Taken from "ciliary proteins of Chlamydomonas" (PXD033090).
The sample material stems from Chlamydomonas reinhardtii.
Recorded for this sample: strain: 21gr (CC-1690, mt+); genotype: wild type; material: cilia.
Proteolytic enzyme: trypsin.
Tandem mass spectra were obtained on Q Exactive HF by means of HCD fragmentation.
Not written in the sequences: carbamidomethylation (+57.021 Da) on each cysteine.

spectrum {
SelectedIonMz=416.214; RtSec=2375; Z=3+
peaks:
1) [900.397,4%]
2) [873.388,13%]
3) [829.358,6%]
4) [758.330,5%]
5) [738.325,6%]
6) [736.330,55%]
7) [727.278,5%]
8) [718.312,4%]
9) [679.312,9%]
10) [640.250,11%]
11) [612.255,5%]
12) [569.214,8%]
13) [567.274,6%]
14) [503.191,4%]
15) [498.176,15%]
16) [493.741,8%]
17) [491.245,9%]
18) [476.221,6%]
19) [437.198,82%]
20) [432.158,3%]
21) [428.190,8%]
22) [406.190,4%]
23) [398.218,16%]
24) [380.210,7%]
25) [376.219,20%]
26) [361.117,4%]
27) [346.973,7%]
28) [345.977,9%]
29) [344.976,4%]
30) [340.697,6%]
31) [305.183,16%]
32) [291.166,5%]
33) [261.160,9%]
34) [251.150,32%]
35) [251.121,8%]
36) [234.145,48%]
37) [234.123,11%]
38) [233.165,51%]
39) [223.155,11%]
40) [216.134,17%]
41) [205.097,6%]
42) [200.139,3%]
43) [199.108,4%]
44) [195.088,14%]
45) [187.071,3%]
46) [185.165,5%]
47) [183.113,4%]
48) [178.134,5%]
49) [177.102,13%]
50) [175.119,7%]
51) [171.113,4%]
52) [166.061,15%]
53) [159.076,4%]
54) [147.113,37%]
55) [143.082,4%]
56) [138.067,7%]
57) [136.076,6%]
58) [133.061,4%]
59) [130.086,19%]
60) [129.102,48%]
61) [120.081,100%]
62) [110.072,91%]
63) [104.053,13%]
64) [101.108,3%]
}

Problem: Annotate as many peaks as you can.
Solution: 147.113 (y1 +K) | 234.145 (y2 +S) | 305.183 (y3 +A) | 376.219 (y4 +A) | 491.245 (y5 +D) | 679.312 (y7 +GM) | 736.330 (y8 +G) | 873.388 (y9 +H) | 437.198 (y9^2) | 493.741 (y10^2 +L) | 567.274 (y11^2 +F) | 261.160 (b2 +LF) | 129.102 (y1-H2O) | 130.086 (y1-NH3) | 216.134 (y2-H2O) | 428.190 (y9-H2O^2) | 233.165 (a2) | 143.082 (int AA) | 159.076 (int AS) | 187.071 (int DA) | 195.088 (int HG) | 223.155 (int LH-CO) | 251.150 (int LH) | 361.117 (int GGMD) | 398.218 (int FLH) | 101.108 (imm(K)) | 104.053 (imm(M)) | 110.072 (imm(H)) | 120.081 (imm(F))

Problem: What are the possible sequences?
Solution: {"LFLHGGMDAASK": "99%"}

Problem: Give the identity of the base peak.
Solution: The signal at m/z 120.081 corresponds to imm(F), namely the immonium ion of phenylalanine.